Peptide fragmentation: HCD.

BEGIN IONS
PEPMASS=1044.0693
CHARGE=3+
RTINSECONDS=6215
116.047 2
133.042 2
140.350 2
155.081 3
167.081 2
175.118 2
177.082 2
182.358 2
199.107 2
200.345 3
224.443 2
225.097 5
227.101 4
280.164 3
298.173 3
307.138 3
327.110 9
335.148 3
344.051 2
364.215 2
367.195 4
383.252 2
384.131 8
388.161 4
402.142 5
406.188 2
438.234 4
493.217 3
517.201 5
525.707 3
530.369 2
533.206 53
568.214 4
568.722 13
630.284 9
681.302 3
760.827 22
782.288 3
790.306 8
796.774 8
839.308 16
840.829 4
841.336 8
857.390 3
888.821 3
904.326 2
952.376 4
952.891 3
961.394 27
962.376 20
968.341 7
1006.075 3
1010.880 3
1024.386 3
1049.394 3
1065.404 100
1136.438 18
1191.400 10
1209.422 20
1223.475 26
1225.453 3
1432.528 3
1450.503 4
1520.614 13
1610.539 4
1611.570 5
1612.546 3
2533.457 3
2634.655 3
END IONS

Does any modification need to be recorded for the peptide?
Yep: carbamidomethylation on C6, carbamidomethylation on C10, carbamidomethylation on C14, carbamidomethylation on C23 and carbamidomethylation on C27.

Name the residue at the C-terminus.
It is arginine (R).

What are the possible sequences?
SHYELC[Carbamidomethyl]GDSC[Carbamidomethyl]PGSC[Carbamidomethyl]PSLSAPEGC[Carbamidomethyl]ESAC[Carbamidomethyl]R
How sure: 99%
Competing matches: none in contention

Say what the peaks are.
133.04 imm C(cam); 155.08 int. PG; 175.12 y1; 199.11 int. PE-CO; 225.10 b2; 227.10 int. PE; 280.16 int. PSL-H2O; 298.17 int. PSL; 335.15 y2; 388.16 b3; 402.14 int. SC[Carbamidomethyl]PG; 406.19 y3; 493.22 y4; 517.20 b4; 533.21 y9++; 568.72 y10++; 630.28 b5; 760.83 y14++; 782.29 y6; 790.31 b6; 796.77 b14-H2O++; 839.31 y7; 840.83 y15++; 888.82 b16-H2O++; 952.38 y18-H2O++; 961.39 y18++; 968.34 y8; 1024.39 b19-H2O++; 1049.39 b9; 1065.40 y9; 1136.44 y10; 1191.40 b10-H2O; 1209.42 b10; 1223.48 y11; 1432.53 b13-H2O; 1610.54 b14

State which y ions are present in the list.
y1, y2, y3, y4, y6, y7, y8, y9, y10, y11, y14, y15 and y18.

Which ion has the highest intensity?
Ion y9 is the peak at m/z 1065.404: the last 9 residues (PEGCESACR), charge 1+.

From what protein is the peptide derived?
IgGFc-binding protein (FCGBP, Q9Y6R7), residues 2341 to 2368.